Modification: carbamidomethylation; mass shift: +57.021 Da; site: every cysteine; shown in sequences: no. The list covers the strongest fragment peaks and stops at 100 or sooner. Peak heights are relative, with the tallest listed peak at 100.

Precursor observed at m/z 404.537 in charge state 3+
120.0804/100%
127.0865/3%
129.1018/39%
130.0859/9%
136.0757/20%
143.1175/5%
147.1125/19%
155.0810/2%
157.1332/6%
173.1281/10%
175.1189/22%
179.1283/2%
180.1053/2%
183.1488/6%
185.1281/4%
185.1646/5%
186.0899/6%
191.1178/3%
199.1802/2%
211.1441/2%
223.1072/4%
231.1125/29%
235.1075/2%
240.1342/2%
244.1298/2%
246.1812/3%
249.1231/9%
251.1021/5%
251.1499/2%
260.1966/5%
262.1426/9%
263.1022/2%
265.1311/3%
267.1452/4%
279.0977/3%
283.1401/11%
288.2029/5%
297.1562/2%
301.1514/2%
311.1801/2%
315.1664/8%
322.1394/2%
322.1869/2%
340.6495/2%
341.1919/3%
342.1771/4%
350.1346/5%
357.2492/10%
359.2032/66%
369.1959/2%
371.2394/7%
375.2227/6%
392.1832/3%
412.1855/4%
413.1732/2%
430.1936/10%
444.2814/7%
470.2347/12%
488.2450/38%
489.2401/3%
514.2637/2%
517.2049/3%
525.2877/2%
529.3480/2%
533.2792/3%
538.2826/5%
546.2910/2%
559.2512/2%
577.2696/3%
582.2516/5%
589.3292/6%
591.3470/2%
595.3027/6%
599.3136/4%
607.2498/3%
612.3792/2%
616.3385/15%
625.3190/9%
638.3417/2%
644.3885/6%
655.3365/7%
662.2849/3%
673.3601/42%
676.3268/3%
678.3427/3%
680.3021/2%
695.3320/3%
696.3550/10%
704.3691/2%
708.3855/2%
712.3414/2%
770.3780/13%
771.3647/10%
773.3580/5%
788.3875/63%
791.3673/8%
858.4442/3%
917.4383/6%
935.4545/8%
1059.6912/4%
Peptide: M[Oxidation]DKTEFSPLK (65%); EFFNGKEPSR as its M+1 isotope (15%)
The evidence is split between these peptides.
Peak annotations, taking the likeliest candidate: F immonium at 120.08 | y1-H2O at 129.10 | y1 at 147.11 | y3 at 357.25 | y1-NH3 at 130.09 | y4 at 444.28 | y2 at 260.20 | y5 at 591.35 | y3 2+ at 179.13
Probably mixed in: LASYLDK [z=2] - b2 at 185.13 | y3 at 375.22 | y4 at 538.28 | y5 at 625.32 | y6 at 696.36

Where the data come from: Sample details: organism: Cuerna striata; material: spermatostyles (pooled from several males); extract: SDS-PAGE gel slice, in-gel tryptic digest; fraction: gel slice 3. The protein sample was treated with trypsin for digestion. Instrument: Orbitrap Fusion Lumos.